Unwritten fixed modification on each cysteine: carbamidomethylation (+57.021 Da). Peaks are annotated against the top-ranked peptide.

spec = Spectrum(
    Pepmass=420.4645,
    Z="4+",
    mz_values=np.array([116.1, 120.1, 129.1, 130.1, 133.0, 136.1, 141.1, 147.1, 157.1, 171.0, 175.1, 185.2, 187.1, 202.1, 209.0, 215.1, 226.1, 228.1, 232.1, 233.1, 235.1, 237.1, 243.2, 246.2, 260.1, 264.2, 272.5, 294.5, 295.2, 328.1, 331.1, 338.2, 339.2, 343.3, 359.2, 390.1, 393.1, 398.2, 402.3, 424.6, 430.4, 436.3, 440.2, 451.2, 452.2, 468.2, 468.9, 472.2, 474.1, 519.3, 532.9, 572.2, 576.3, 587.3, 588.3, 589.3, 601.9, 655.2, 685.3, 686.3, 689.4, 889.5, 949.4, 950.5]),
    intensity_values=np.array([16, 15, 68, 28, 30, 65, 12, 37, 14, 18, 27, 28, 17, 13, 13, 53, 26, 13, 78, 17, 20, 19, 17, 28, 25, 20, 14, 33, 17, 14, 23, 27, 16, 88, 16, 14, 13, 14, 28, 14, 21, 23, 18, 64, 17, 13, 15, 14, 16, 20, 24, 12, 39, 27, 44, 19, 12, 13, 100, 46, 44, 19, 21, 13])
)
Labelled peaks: y1 +R 175.1; y2 +Y 338.2; y3 +L 451.2; y3 2+ 226.1; y4 +H 588.3; y4 2+ 294.5; y5 +P 685.3; y5 2+ 343.3; y7 +TY 949.4; y8 2+ +D 532.9; b2 +CV 260.1; y1-H2O 157.1; a1 133.0; a2 232.1; a5 587.3; immonium Y 136.1; y3 isotope 452.2; y4 isotope 589.3; y5 isotope 686.3; y7 isotope 950.5
What it could be:
1. CVINKDTYPHLYR	confident, 99%
Mods: only the fixed ones; Chemical formula: C75H115N21O21S; Intensity explained: 46%; Neutral mass: 1677.829 Da

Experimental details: Taxon: Plasmodium berghei anka. Fragment tolerance: 0.5 m/z.